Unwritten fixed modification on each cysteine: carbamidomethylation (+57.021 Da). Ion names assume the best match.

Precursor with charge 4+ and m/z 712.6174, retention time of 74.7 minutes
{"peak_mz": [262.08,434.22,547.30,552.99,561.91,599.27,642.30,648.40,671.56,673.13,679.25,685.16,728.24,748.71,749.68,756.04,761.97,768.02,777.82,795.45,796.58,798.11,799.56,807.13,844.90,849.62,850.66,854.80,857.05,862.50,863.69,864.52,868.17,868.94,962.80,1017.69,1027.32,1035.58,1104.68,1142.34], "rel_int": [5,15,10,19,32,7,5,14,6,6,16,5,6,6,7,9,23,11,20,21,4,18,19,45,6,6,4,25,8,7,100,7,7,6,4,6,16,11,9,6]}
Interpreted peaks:
y2 262.08
y4 434.22
y5 547.30
y6 648.40
y7 795.45
y10++ 561.91
b5 599.27
b14++ 807.13
b15++ 863.69
b17++ 962.80
b18++ 1027.32
b20+++ 768.02
b14-H2O++ 798.11
b15-H2O++ or b15-NH3++ 854.80
y7 isotope 796.58
Assignment: EVELKPYIAAHFDVLPTEFTLGDDK
Estimated confidence: 90%
Chemical formula: C132H199N29O41
Monoisotopic mass: 2846.4378 Da
Residues whose order the peaks leave open: E1-K5, P6-V14, P16-T17, G22-D23, D24-K25

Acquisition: The study's record names Mus musculus and Rattus norvegicus. Proteins were subjected to digestion with trypsin. Which fragmentation method? CID. The fragment scans are low resolution (about ±0.5 m/z).